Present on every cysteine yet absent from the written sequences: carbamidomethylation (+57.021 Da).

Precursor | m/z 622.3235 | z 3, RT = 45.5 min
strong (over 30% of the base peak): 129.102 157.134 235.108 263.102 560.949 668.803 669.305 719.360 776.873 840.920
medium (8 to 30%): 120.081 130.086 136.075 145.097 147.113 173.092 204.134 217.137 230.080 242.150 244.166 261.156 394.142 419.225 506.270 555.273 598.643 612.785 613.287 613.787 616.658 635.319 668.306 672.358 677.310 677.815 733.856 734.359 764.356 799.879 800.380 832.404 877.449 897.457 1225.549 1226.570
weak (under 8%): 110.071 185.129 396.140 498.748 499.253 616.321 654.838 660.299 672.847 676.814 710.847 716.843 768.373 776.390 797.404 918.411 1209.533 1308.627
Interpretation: ALKDERFQLEEFSPR
ID confidence: high
Alternatives: none close
Molecular formula: C83H129N23O26
Intensity explained: 36%
Backbone bonds with an ion: 10 of 14
Measured neutral mass: 1863.949 Da
Order not fixed by the main ion series: R6-Q8, F12-S13, P14-R15
Fragment matches: 120.08 is Imm-F, 157.13 is a2, 185.13 is b2, 506.27 is y4, 560.95 is y13 3+, 598.64 is y14 3+, 616.32 is precursor-H2O 3+, 635.32 is y5, 654.84 is y10 2+, 710.85 is y11-NH3 2+, 719.36 is y11 2+, 764.36 is y6, 776.87 is y12 2+, 797.40 is b13 2+, 832.40 is y13-NH3 2+, 840.92 is y13 2+, 877.45 is y7, 897.46 is y14 2+

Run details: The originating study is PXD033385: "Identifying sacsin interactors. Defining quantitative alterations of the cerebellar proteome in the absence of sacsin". The study's record names Homo sapiens and Mus musculus. Mouse cerebellum lysed in 8 M urea, in-solution trypsin digestion, label-free nLC-ESI-MS/MS on Orbitrap Exploris 480; sacsin immunoprecipitation eluates from differentiated SH-SY5Y cells analysed on Q Exactive HF. Conditions of this sample: strain: C57BL/6; material: cerebellum; genotype: wild type; extract: whole tissue lysate (8 M urea); method: Orbitrap Exploris 480. Digestion of the proteins employed trypsin. Fragmentation was carried out by HCD.